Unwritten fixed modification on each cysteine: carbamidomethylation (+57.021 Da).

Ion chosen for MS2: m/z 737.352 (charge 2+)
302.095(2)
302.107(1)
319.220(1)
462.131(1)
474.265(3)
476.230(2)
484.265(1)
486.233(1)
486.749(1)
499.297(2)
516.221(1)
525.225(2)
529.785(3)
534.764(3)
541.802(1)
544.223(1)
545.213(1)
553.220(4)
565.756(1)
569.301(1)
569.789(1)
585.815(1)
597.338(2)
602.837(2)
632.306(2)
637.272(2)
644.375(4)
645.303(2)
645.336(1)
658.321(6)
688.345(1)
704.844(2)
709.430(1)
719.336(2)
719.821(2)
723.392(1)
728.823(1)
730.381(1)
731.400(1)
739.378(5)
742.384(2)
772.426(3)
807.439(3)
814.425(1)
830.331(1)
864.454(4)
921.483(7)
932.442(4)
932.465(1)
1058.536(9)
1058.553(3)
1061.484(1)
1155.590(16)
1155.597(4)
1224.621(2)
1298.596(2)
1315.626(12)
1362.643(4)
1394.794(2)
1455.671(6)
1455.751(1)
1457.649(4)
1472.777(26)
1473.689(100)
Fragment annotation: {"y4": 474.265, "a5": 525.225, "b5": 553.220, "y11-H2O(2+)": 569.301, "y11-NH3(2+)": 569.789, "y6": 644.375, "y12(2+)": 658.321, "p-NH3(2+)": 728.823, "y7": 807.439, "b8": 830.331, "y8": 864.454, "y9": 921.483, "y10": 1058.536, "y11": 1155.590, "y12-NH3": 1298.596, "y12": 1315.626, "p": 1473.689}
Top candidate: GTCPHGGYGLGLER (0.99)
PTMs: only the fixed ones
Monoisotopic mass: 1472.6830 Da
Intensity explained: 60%
Bonds covered: 8 of 13
Protein match: Asparagine--tRNA ligase, cytoplasmic (Nars1, Q8BP47)
Position in protein: 520-533
Protein's organism: Mus musculus
Measured neutral mass: 1472.689 Da
Stretches of unproven order: G1-T2, G9-L10, G11-R14

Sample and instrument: Sample organism: Mus musculus. Proteins interacting with YBX1 were immunoprecipitated from total lysate of mouse bone marrow myeloma cells using a YBX1 antibody and identified by mass spectrometry. Sample conditions: material: bone marrow myeloma cells; treatment: immunoprecipitation with anti-YBX1 antibody; extract: YBX1 immunoprecipitate, in-gel trypsin digest. Digest: trypsin. The fragmentation method was CID, and the measurements were made on Q Exactive HF.